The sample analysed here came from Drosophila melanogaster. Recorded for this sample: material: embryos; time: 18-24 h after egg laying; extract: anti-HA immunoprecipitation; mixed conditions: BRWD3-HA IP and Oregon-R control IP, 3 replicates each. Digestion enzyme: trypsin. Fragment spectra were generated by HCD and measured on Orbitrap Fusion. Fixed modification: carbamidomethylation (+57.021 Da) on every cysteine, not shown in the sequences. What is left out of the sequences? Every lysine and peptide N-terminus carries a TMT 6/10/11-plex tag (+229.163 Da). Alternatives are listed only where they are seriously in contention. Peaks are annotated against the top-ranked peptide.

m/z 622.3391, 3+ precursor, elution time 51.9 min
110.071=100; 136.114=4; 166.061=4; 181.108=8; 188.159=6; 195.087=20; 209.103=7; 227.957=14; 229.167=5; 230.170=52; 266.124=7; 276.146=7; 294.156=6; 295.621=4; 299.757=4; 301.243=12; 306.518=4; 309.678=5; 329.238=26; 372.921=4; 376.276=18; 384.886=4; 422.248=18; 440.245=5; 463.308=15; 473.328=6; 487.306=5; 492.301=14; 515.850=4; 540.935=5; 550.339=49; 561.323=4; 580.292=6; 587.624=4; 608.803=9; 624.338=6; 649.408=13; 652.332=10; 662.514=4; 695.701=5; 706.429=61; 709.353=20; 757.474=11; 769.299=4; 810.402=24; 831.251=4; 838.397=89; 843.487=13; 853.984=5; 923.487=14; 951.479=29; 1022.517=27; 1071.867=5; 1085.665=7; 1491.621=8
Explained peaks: y1 = 376.276, y2 = 463.308, y3 = 550.339, y4 = 649.408, y5 = 706.429, y6 = 843.487, y6^2+ = 422.248, b1 = 329.238, b2 = 492.301, b3 = 652.332, b4 = 709.353, b5 = 838.397, b6 = 951.479, b7 = 1022.517, b8^2+ = 580.292, b9^2+ = 608.803, a1 = 301.243, a3 = 624.338, a5 = 810.402, a6 = 923.487, internal AH-28 = 181.108, internal HG = 195.087, internal AH = 209.103, internal AHG = 266.124, internal HGV = 294.156, imm(H) = 110.071, tag ion = 230.170
Interpretation: VYCGEIAHGVSSK
P(correct): 0.99
Modified residues: only the fixed ones; Molecular formula: C76[13C]8H135N19[15N]2O24S; Matched intensity: 82%; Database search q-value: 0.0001; Measured neutral mass: 1863.995 Da; Stretches of unproven order: none